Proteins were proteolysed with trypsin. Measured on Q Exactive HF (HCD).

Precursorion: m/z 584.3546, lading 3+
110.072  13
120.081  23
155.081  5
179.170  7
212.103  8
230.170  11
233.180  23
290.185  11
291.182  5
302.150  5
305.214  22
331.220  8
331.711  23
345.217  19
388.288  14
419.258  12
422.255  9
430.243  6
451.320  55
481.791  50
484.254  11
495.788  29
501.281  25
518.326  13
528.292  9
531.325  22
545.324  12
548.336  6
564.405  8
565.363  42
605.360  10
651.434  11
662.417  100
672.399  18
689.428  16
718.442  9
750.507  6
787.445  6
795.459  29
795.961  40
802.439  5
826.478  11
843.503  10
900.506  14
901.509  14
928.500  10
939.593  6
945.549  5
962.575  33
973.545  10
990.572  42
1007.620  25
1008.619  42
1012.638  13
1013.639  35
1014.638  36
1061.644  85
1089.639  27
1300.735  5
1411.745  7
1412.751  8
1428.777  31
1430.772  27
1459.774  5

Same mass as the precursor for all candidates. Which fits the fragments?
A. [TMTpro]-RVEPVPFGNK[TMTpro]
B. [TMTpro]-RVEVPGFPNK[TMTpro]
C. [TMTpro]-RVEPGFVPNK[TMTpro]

Option C.

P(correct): 0.99
Peak labels: [(120.08, "imm F"), (302.15, "int PGF"), (305.21, "intact tag"), (331.71, "y3++"), (345.22, "b3++"), (422.26, "b5++"), (451.32, "y1+"), (495.79, "b6++"), (545.32, "b7++"), (548.34, "y2-NH3+"), (565.36, "y2+"), (662.42, "y3+"), (672.40, "b3-NH3+"), (689.43, "b3+"), (826.48, "b5-NH3+"), (843.50, "b5+"), (962.58, "a6+"), (973.55, "b6-NH3+"), (990.57, "b6+"), (1061.64, "a7+"), (1089.64, "b7+"), (1300.74, "b9+")]